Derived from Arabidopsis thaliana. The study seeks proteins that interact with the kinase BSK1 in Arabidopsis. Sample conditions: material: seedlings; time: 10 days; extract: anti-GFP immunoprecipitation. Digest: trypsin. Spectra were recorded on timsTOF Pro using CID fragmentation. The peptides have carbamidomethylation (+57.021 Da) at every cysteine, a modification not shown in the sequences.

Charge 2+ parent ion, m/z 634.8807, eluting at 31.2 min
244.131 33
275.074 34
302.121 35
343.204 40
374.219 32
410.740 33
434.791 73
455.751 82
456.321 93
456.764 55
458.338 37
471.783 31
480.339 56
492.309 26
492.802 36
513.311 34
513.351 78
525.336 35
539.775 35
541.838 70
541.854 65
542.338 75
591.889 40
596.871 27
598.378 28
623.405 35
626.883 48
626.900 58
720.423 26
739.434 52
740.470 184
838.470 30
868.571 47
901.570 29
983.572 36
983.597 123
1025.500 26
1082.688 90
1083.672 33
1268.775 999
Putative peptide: SVVDKNLGPLVK
Conf.: 0.99
Mods: none
Calculated mass: 1267.7500 Da
Error: -2.5 ppm
Share of listed intensity explained: 62%
Cleavages seen: 7 of 11
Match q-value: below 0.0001
Measured neutral mass: 1267.747 Da
Order not shown by the fragments: S1-V2, N6-L7, L10-K12
Peak assignments:
- y8 2+, 434.791
- b9 2+, 455.751
- y4, 456.321
- y9 2+, 492.309
- y5, 513.351
- y10 2+, 541.838
- y10 2+ iso1, 542.338
- y7, 740.470
- y8, 868.571
- y9, 983.597
- precursor, 1268.775